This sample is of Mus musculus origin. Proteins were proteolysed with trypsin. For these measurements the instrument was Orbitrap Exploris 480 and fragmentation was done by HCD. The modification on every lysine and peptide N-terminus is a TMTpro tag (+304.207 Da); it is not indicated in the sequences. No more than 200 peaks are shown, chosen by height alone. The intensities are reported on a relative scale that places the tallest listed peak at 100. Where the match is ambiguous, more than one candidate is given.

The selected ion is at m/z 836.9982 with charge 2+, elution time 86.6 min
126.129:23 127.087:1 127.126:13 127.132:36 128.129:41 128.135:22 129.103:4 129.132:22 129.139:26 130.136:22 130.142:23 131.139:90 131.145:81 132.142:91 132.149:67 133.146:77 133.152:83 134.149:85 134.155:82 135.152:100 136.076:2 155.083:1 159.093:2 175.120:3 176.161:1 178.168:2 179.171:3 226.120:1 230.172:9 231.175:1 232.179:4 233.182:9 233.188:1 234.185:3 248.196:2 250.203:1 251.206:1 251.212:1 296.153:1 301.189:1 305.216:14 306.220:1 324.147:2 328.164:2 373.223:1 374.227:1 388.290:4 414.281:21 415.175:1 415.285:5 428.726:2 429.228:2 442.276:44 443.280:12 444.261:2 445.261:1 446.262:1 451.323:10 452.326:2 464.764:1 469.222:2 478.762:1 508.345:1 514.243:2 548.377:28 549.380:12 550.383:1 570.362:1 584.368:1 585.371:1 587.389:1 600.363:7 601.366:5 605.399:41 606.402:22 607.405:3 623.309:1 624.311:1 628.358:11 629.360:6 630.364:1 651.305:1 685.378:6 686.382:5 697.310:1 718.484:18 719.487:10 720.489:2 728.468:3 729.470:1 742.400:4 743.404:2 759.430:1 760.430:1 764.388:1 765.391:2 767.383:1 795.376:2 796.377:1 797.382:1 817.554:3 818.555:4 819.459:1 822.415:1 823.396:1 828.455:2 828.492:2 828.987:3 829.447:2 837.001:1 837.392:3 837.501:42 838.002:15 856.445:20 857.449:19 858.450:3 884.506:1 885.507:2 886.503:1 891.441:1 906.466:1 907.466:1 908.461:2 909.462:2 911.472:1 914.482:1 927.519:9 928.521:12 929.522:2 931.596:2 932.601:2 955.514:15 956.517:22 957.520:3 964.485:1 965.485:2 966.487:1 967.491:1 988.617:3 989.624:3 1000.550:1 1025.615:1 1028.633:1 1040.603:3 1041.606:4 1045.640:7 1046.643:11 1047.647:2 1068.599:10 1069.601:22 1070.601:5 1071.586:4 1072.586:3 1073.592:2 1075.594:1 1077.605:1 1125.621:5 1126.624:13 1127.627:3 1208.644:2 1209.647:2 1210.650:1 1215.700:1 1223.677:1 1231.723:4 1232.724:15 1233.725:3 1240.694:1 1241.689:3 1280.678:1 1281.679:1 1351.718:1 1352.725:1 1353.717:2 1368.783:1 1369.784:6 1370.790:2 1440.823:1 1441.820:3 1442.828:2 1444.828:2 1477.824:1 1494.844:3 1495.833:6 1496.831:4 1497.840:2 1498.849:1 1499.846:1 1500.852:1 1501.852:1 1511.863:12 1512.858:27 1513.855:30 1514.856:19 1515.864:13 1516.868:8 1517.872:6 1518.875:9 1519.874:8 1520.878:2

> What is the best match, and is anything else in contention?
HWGGNVLGPK - 99%

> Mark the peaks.
126.129 reporter ion | 127.087 int(GP-CO) | 127.126 reporter ion | 127.132 reporter ion | 128.129 reporter ion | 128.135 reporter ion | 129.132 reporter ion | 129.139 reporter ion | 130.136 reporter ion | 130.142 reporter ion | 131.139 reporter ion | 131.145 reporter ion | 132.142 reporter ion | 132.149 reporter ion | 133.146 reporter ion | 133.152 reporter ion | 134.149 reporter ion | 134.155 reporter ion | 135.152 reporter ion | 155.083 int(GP) | 159.093 immonium W | 305.216 intact tag | 306.220 intact tag M+1 | 328.164 int(GGNV) | 414.281 a1 | 415.175 int(WGGN) | 415.285 a1 M+1 | 428.726 b5++ | 429.228 b5++ M+1 | 442.276 b1 | 443.280 b1 M+1 | 451.323 y1 | 452.326 y1 M+1 | 548.377 y2 | 549.380 y2 M+1 | 550.383 y2 M+2 | 587.389 y3-H2O | 600.363 a2 | 601.366 a2 M+1 | 605.399 y3 | 606.402 y3 M+1 | 607.405 y3 M+2 | 628.358 b2 | 629.360 b2 M+1 | 630.364 b2 M+2 | 685.378 b3 | 686.382 b3 M+1 | 718.484 y4 | 719.487 y4 M+1 | 720.489 y4 M+2 | 742.400 b4 | 743.404 b4 M+1 | 817.554 y5 | 828.455 a5 | 828.492 precursor-NH3++ | 828.987 precursor-NH3++ M+1 | 837.001 precursor++ | 856.445 b5 | 857.449 b5 M+1 | 858.450 b5 M+2 | 927.519 a6 | 931.596 y6 | 932.601 y6 M+1 | 955.514 b6 | 988.617 y7 | 989.624 y7 M+1 | 1040.603 a7 | 1045.640 y8 | 1068.599 b7 | 1125.621 b8 | 1231.723 y9

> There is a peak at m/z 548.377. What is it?
m/z: 548.377 | Ion: y2 | Description: the last 2 residues (PK), charge 1+

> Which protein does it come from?
Large ribosomal subunit protein eL8 (Rpl7a, P12970), residues 236 to 245; the same sequence is also encoded elsewhere (other genes: 1).

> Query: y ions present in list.
y1, y2, y3, y4, y5, y6, y7, y8 and y9.

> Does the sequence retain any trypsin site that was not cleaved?
No missed sites.